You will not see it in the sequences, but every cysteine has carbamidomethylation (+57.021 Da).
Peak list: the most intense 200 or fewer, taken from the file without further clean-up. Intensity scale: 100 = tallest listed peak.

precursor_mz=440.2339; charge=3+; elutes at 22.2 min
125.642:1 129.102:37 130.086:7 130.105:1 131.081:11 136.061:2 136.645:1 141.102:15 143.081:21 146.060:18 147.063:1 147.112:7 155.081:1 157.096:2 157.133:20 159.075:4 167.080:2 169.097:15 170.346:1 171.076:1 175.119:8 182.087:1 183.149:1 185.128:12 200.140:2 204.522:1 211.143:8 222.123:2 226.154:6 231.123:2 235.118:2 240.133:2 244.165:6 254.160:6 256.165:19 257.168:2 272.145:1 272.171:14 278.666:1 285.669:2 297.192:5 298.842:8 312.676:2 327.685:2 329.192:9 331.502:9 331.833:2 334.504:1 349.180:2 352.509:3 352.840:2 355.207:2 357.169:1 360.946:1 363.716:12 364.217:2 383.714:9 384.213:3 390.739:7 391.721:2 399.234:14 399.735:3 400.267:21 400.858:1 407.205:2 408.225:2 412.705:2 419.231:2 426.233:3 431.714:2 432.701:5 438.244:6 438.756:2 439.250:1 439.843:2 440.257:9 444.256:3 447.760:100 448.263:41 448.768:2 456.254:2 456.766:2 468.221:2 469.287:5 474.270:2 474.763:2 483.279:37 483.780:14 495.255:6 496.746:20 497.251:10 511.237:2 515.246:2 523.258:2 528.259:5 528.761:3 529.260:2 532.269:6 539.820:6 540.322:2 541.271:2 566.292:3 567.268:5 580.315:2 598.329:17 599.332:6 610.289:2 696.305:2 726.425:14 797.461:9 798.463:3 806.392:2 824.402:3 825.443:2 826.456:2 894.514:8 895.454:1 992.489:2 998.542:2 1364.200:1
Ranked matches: {"AALAPAKES[Phospho]PRK": "secure, 98%"}
PTMs: phosphorylation on S9
Formula: C54H96N17O19P
Precursor error: -0.6 ppm
Bonds covered: 8 of 11
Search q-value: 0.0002
Taxon: Homo sapiens
Precursor neutral mass: 1317.680 Da
Order taken from the database: P5-A6, P10-R11
Ion assignments:
ion	m/z
y1+	147.112
y3+	400.267
y4+	567.268
y5+	696.305
y6+	824.402
y6++	412.705
y8+	992.489
y8++	496.746
y9++	532.269
b2+	143.081
b3+	256.165
y1-H2O+	129.102
y1-NH3+	130.086
y4-H3PO4+	469.287
y5-H3PO4+	598.329
y6-H3PO4+	726.425
y6-H2O+	806.392
y6-H3PO4++	363.716
y7-H3PO4+	797.461
y7-H3PO4++	399.234
y8-H3PO4+	894.514
y8-H3PO4++	447.760
y9-H3PO4++	483.279
y9-H2O++	523.258
y10-H3PO4++	539.820
int AP-CO	141.102
int AL-CO	157.133
int AP	169.097
int AL	185.128
int AK	200.140
int APA	240.133
int PR	254.160
int PAK	297.192
int PAKE	426.233
y1-H2O+ 13C	130.105
b3+ 13C	257.168
y6-H3PO4++ 13C	364.217
y7-H3PO4++ 13C	399.735
y8-H3PO4++ 13C	448.263
y8-H3PO4++ 13C2	448.768
y9-H3PO4++ 13C	483.780
y8++ 13C	497.251
y10-H3PO4++ 13C	540.322
y5-H3PO4+ 13C	599.332
y7-H3PO4+ 13C	798.463

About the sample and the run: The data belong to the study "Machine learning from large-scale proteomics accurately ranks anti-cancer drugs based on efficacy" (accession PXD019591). The sample comes from Homo sapiens. Recorded for this sample: material: cancer cell line. Proteolytic enzyme: trypsin. Peptides were fragmented with HCD and the spectra were recorded on Q Exactive Plus.